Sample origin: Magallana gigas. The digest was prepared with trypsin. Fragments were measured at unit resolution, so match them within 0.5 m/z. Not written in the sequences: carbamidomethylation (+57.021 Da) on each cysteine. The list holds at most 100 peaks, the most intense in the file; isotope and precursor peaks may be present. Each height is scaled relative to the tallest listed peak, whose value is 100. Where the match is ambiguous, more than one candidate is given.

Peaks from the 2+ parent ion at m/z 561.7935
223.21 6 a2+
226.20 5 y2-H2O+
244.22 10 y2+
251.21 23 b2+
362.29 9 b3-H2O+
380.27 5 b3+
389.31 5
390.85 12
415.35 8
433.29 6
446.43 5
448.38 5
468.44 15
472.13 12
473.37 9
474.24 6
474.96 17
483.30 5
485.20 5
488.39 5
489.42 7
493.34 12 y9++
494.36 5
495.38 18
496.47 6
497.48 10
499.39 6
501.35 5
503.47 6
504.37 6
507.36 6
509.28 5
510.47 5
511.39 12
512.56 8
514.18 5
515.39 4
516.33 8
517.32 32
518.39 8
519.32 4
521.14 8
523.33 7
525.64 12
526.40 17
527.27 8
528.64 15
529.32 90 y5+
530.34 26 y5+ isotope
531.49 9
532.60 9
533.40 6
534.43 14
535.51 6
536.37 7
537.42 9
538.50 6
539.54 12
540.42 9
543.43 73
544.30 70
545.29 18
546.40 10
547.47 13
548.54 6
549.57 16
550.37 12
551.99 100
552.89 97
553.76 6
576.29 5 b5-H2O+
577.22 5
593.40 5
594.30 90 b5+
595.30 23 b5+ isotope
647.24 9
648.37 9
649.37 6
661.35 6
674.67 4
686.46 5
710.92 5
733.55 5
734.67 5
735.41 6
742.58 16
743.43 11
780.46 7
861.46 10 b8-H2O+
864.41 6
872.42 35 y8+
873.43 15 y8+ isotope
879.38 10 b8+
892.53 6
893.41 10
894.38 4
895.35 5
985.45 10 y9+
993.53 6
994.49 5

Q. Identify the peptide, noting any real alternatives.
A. HLEVDPSTPK [99%]

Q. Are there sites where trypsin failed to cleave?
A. No missed cleavages.

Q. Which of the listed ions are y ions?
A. y2, y5, y8 and y9.